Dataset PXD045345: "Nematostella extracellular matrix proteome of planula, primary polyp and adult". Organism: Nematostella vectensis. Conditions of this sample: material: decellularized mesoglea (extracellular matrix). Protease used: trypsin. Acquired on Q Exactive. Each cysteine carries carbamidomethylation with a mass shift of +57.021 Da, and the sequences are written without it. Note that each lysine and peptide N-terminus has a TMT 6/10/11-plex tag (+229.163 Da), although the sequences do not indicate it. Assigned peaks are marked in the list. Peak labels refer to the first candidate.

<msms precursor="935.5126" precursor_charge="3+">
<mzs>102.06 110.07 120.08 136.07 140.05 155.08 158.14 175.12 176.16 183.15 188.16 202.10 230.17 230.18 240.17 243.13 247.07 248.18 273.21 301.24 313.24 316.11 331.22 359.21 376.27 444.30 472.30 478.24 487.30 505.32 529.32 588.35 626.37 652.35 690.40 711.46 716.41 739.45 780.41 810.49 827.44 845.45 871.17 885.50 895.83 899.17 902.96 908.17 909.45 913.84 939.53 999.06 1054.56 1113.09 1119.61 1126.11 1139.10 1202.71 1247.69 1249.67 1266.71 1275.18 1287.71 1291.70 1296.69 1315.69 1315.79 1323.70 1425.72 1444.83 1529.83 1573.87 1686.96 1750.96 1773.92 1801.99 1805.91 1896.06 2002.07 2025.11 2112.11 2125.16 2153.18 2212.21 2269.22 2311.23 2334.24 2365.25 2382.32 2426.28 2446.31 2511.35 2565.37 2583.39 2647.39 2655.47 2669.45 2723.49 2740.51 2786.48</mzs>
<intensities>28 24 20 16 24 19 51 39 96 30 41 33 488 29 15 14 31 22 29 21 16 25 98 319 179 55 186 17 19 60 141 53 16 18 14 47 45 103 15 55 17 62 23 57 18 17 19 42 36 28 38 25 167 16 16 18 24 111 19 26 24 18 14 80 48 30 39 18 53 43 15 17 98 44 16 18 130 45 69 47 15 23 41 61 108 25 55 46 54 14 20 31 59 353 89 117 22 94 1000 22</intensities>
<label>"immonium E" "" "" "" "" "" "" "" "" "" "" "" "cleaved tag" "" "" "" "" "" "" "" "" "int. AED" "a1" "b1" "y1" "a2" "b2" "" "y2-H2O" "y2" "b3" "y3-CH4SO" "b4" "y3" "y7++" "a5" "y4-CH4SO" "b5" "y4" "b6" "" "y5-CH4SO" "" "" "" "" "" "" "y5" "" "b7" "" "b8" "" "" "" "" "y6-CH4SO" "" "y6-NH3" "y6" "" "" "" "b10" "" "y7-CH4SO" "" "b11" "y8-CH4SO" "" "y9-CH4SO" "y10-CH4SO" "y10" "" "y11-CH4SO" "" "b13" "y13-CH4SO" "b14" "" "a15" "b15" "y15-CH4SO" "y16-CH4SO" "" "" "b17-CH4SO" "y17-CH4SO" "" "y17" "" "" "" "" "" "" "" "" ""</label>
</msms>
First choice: ELGPIAEDLEEIKEQM(ox)EK, very strong, 99%
Mods: oxidation on M16; Chemical formula: C114[13C]12H209N24[15N]3O41S; Theoretical neutral mass: 2803.5134 Da; Precursor error: +0.9 ppm; Bond coverage: 16 of 17; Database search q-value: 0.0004; Taxon: Nematostella vectensis; Precursor neutral mass: 2803.516 Da